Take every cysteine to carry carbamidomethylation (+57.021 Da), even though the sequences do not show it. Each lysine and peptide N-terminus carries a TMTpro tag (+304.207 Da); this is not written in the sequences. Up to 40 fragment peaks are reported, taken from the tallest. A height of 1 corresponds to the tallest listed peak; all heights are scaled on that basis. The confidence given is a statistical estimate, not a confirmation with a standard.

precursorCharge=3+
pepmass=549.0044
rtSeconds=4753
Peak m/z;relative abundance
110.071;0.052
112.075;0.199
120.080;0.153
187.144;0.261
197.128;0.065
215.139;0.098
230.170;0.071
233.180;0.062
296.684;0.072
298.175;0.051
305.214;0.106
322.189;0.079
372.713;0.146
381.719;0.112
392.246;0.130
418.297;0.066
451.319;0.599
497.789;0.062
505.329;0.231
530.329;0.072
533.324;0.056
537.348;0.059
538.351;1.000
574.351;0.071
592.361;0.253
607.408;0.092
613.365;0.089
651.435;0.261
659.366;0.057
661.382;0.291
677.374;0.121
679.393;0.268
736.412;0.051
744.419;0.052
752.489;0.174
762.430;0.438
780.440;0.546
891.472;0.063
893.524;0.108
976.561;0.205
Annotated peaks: y1 at 451.32, y2 at 538.35, y3 at 651.44, y4 at 752.49, b1 at 392.25, b2 at 505.33, b3 at 592.36, b4 at 679.39, b5 at 780.44, b6 at 893.52, b3-H2O at 574.35, b4-H2O at 661.38, b5-H2O at 762.43, b7-H2O at 976.56, TL-CO internal at 187.14, TL-H2O internal at 197.13, TL internal at 215.14, tag ion at 305.21
Peptide: SLSSTLTLSK
Assignment confidence: 99%
Calculated monoisotopic mass: 1643.9955 Da; Error: -2.5 ppm; Intensity explained: 74%; Bonds covered: 9 of 9; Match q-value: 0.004; Termini: one end was not made by the enzyme; Order not fixed by the main ion series: none

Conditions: Taxon: Homo sapiens. Proteolysis: trypsin. Which instrument and fragmentation? Orbitrap Exploris 480 and HCD.